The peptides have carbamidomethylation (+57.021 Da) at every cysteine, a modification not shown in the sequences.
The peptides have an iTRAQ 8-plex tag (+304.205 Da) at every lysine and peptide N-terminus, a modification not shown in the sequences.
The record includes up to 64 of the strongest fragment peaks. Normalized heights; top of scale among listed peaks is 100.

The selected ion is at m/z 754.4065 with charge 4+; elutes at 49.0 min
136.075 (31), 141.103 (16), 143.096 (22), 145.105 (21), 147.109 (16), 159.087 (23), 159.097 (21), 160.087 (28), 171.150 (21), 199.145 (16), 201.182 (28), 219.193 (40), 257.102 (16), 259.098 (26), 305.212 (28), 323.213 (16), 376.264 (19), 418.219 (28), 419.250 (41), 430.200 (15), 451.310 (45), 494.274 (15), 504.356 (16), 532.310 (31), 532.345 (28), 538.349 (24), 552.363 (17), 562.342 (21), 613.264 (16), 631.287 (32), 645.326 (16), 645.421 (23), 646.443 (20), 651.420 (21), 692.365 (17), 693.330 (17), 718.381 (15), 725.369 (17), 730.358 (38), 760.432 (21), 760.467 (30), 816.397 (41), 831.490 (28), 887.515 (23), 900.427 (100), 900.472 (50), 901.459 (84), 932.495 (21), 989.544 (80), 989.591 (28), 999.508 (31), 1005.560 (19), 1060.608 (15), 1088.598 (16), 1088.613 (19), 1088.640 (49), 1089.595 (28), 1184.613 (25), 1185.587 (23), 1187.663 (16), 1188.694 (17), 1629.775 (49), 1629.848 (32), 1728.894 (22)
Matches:
* NLLN[Deamidated]ATGVVVVPGSGFGQVPGTWHFR: 90%
Mods: deamidation on N4
Chemical formula: C132[13C]7H212N37[15N]O37
Calculated mass: 3013.6081 Da
Matched intensity: 31%
Cleavages seen: 14 of 25
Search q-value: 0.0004
Species: Arachis hypogaea
Precursor neutral mass: 3013.597 Da
Fragment assignments: 305.212 -> cleaved tag; 419.250 -> b1; 532.345 -> b2; 645.326 -> y4; 645.421 -> b3; 760.432 -> b4; 831.490 -> b5; 900.427 -> y7; 989.544 -> b7; 999.508 -> y8; 1088.613 -> b8; 1184.613 -> y10; 1185.587 -> y23^2; 1187.663 -> b9; 1629.775 -> y15; 1728.894 -> y16

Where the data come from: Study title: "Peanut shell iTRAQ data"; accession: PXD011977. Source organism: Arachis hypogaea. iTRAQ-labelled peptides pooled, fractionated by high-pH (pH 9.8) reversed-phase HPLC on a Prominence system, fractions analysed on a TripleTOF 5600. Sample conditions: run type: fraction series; material: shell; extract: high-pH reversed-phase peptide fraction; itraq channels: mixed treatment conditions. The proteins underwent trypsin digestion. Instrument of acquisition: TripleTOF 5600.